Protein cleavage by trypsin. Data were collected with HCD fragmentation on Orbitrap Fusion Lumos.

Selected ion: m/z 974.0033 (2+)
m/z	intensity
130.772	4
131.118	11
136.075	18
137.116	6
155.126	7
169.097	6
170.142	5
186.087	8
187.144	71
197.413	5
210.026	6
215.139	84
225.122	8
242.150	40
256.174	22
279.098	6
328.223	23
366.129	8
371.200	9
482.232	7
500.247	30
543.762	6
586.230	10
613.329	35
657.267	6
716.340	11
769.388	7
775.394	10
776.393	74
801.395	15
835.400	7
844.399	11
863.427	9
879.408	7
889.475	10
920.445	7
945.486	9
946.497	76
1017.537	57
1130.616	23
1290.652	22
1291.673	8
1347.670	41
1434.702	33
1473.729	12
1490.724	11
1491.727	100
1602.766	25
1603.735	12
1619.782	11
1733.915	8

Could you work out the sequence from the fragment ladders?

The neutral mass calculated from the precursor m/z 974.0033 and charge 2+ is 1945.992 Da.

From the C-terminus, the y series, with water plus one proton (19.018) as its origin:
y1 155.126: +136.108 = K(+8.01)
y2 256.174: +101.048 = T
y3 371.200: +115.026 = D
y4 500.247: +129.047 = E
y5 613.329: +113.082 = L/I
y6 776.393: +163.064 = Y
y7 889.475: +113.082 = L/I
y8 946.497: +57.022 = G
y9 1017.537: +71.040 = A
y10 1130.616: +113.079 = L/I
y11 1290.652: +160.036 = C(+57.02)
y12 1347.670: +57.018 = G
y13 1434.702: +87.032 = S
y14 1491.727: +57.025 = G
y15 1619.782: +128.055 = Q
Gap from the last y ion to MH+: 327.22 = a stretch that the mass alone does not identify

b series, N-terminal end first, starting from the mass of a proton (1.007):
b2 215.139: +214.132 = a gap, perhaps L/I + T
b3 328.223: +113.084 = L/I

Partial sequence: (214.132 Da)LQGSGC[+57.0215]LAGLYLEDTK[+8.0142]. Leu and Ile weigh the same, so both are written L.

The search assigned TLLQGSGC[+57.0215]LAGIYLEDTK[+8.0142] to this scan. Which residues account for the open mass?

214.132 Da is TL, whose residues add up to 214.132.
Total: 1945.991 Da calculated, 1945.992 Da from the precursor.

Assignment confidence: 99%
Ions assigned: [(136.08, "Imm-Y"), (137.12, "y1-H2O"), (155.13, "y1"), (186.09, "int QG"), (187.14, "a2"), (215.14, "b2"), (242.15, "int LQ"), (256.17, "y2"), (328.22, "b3"), (371.20, "y3"), (482.23, "y4-H2O"), (500.25, "y4"), (613.33, "y5"), (776.39, "y6"), (801.40, "y15-H2O++"), (889.48, "y7"), (946.50, "y8"), (1017.54, "y9"), (1130.62, "y10"), (1290.65, "y11"), (1347.67, "y12"), (1434.70, "y13"), (1473.73, "y14-H2O"), (1491.73, "y14"), (1602.77, "y15-NH3"), (1619.78, "y15")]